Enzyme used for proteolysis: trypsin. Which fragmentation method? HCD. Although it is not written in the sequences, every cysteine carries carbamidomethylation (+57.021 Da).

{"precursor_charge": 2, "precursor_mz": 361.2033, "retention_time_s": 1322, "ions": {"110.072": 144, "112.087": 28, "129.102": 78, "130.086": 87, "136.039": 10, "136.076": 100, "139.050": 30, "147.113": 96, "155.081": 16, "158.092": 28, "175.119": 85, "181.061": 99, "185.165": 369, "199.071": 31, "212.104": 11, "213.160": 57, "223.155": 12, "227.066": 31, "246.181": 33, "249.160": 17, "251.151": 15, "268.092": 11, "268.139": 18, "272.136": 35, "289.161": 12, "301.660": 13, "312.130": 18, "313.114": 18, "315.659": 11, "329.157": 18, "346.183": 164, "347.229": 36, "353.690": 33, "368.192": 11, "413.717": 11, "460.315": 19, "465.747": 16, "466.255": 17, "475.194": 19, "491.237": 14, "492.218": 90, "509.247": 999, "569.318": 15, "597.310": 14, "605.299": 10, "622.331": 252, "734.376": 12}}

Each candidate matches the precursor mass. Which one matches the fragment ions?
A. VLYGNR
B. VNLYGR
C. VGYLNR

A
Matched b and y ions stand at 6 for A, 2 for B and 3 for C.

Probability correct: 99%
Annotated peaks: y1 (175.119); y2 (289.161); y3 (346.183); y4 (509.247); y5 (622.331); b2 (213.160); y1-17 (158.092); y2-17 (272.136); y3-17 (329.157); y4-18 (491.237); y4-17 (492.218); y5-17 (605.299); a2 (185.165); imm(R-17) (112.087); imm(Y) (136.076)